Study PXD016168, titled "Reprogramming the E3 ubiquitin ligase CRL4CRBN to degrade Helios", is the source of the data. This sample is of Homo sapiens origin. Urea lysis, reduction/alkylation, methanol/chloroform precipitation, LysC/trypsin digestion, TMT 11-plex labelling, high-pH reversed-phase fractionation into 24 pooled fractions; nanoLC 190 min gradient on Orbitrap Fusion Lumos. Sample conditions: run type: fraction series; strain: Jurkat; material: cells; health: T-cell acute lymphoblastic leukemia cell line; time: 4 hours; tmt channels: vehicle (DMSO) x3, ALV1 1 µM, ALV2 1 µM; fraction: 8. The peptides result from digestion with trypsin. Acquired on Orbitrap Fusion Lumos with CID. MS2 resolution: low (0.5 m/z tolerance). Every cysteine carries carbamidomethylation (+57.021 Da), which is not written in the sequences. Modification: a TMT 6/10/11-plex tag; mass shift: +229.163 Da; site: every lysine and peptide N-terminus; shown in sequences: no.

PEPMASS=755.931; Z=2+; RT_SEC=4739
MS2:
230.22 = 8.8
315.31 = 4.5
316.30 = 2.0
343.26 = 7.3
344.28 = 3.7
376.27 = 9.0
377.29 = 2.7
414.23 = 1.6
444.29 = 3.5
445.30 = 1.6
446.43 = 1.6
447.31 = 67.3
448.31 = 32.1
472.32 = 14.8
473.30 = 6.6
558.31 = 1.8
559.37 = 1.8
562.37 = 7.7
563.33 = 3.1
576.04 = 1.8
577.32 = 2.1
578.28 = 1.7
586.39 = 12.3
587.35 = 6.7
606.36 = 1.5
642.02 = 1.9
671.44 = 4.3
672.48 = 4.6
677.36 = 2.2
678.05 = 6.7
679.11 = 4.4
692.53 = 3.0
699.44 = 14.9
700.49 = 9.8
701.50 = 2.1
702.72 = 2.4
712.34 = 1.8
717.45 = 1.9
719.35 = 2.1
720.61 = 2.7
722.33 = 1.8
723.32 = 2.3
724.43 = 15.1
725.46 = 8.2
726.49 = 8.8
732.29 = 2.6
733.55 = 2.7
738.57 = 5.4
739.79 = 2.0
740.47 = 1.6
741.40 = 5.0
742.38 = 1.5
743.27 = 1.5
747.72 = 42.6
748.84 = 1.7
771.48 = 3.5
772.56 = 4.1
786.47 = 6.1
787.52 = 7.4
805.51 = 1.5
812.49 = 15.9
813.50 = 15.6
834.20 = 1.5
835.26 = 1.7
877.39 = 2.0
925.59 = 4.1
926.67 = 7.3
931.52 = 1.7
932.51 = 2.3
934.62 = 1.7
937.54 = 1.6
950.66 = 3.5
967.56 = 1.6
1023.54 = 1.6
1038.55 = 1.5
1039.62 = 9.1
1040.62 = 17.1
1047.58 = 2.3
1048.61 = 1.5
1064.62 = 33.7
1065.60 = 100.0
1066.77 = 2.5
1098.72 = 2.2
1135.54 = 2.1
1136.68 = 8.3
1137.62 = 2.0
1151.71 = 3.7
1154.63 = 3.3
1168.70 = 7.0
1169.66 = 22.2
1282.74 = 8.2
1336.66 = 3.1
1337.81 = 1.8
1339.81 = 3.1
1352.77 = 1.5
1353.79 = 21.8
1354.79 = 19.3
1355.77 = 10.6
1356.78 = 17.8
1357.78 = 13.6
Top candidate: IENLSYDAK
Assignment confidence: almost certain, 99%
PTMs: only the fixed ones
Theoretical neutral mass: 1509.8445 Da
Protein match: Sacsin (SACS, Q9NZJ4)
Location: 3485-3493
Precursor neutral mass: 1509.847 Da
Interpreted peaks:
447.31: y2
1064.62: b7
812.49: y5
699.44: b4
472.32: b2
586.39: b3
1039.62: y7
376.27: y1
725.46: y4
562.37: y3
343.26: b1
1168.70: y8
786.47: b5
315.31: a1
671.44: a4
925.59: y6
1151.71: y8-NH3
444.29: a2
563.33: y3 iso1
377.29: y1 iso1
1047.58: b7-NH3
932.51: b6-NH3
1135.54: b8
1048.61: b7-NH3 iso1